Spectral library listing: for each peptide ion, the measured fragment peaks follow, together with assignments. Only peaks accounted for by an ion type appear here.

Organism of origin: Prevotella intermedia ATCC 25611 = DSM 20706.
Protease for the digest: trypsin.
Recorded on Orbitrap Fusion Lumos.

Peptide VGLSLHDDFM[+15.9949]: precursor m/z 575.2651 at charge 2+
86.096 100 imm(L/I)
110.071 40 imm(H)
120.081 73 imm(F)
129.102 61 a2
157.097 28 b2
166.053 87 y1
249.123 33 y2-CH4SO
270.181 9 b3
313.122 23 y2
338.182 14 internal-SLH
339.203 9 b4-H2O
368.120 21 internal-HDD
453.211 9 internal-SLHD
481.204 10 internal-LHDD
515.188 9 internal-HDDF
616.236 22 y5-CH4SO
680.234 38 y5
793.317 10 y6
816.352 19 y7-CH4SO
837.416 27 b8
880.350 39 y7
956.489 9 a9
984.479 11 b9
986.457 28 y9-CH4SO
993.433 10 y8
1032.442 9 y9-H2O
1050.454 39 y9
Confidence: almost certain